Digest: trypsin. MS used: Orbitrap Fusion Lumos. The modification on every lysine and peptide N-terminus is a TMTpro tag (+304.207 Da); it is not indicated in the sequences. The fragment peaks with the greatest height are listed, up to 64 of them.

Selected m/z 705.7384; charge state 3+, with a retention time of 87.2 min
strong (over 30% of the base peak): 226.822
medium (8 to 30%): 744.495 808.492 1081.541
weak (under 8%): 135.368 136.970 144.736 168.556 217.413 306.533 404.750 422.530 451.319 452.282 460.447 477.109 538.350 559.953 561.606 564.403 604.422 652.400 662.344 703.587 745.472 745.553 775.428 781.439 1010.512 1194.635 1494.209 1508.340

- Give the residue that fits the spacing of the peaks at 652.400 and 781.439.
  The step is 129.039; glutamate (E) has residue mass 129.043 and matches it.

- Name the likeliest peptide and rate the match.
  * FSLEGGDALIPM(+15.99)LK | confident

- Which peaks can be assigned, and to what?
  808.49 y4, 1081.54 b8, 744.50 y4-CH4SO, 1010.51 b7, 781.44 b4, 564.40 y2, 404.75 y4++, 652.40 b3, 451.32 y1, 1194.64 b9, 452.28 b1